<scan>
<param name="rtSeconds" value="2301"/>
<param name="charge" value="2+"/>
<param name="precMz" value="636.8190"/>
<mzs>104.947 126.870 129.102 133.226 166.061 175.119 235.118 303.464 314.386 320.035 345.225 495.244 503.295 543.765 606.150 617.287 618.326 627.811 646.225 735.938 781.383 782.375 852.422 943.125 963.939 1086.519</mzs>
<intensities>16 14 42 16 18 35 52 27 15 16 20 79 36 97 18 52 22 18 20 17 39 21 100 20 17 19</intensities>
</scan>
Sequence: VSPHAYDGALSR, 0.99
Mass error: -1.9 ppm | Bonds covered: 7 of 11 | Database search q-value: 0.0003 | Protein match: Enolase superfamily enzyme (BATR1942_03120, A0ABM5LUH9) | Organism: Bacillus atrophaeus | Precursor neutral mass: 1271.623 Da
Annotated peaks:
175.119: y1 +R
503.295: y5
618.326: y6 +D
781.383: y7 +Y
852.422: y8 +A
495.244: y9++ +H
1086.519: y10 +P
543.765: y10++
627.811: prec-H2O++
235.118: internal PH

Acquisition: This sample is of Bacillus atrophaeus ATCC 9372 origin. Sample details: strain: ATCC 9372; material: spores; extract: SDS-PAGE single band, trypsin digest. Protein cleavage by trypsin. Acquired on Q Exactive HF.